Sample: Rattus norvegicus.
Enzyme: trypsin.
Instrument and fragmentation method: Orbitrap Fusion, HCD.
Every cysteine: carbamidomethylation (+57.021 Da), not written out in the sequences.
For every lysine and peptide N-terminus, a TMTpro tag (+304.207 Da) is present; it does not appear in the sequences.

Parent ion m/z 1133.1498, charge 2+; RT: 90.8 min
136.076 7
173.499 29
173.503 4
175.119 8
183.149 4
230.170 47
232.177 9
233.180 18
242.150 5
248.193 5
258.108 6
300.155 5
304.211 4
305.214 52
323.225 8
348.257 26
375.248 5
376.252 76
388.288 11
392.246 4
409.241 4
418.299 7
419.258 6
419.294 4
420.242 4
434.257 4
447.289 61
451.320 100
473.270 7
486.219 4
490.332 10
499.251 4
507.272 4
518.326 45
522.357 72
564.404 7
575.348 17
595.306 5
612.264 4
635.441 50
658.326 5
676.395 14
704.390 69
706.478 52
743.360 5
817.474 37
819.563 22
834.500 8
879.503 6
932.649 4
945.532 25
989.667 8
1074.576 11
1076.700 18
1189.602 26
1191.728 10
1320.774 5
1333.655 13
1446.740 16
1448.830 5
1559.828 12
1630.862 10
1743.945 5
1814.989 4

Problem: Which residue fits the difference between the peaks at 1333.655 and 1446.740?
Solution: A gap of 113.085 fits leucine or isoleucine (L/I), residue mass 113.084.

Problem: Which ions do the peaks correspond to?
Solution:
m/z 242.150: LQ internal
m/z 258.108: QE internal
m/z 300.155: GEL internal
m/z 305.214: intact tag
m/z 348.257: a1
m/z 376.252: b1
m/z 419.294: a2
m/z 447.289: b2
m/z 451.320: y1
m/z 486.219: LQED internal
m/z 490.332: a3
m/z 518.326: b3
m/z 522.357: y2
m/z 575.348: b4
m/z 635.441: y3
m/z 676.395: a5
m/z 704.390: b5
m/z 706.478: y4
m/z 817.474: b6
m/z 819.563: y5
m/z 932.649: y6
m/z 945.532: b7
m/z 989.667: y7
m/z 1074.576: b8
m/z 1076.700: y8
m/z 1189.602: b9
m/z 1191.728: y9
m/z 1320.774: y10
m/z 1333.655: b11
m/z 1446.740: b12
m/z 1448.830: y11
m/z 1559.828: b13
m/z 1630.862: b14
m/z 1743.945: b15
m/z 1814.989: b16

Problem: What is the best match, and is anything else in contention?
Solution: AAAGELQEDSGLLALAK, 99%

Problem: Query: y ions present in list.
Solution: y1, y2, y3, y4, y5, y6, y7, y8, y9, y10 and y11.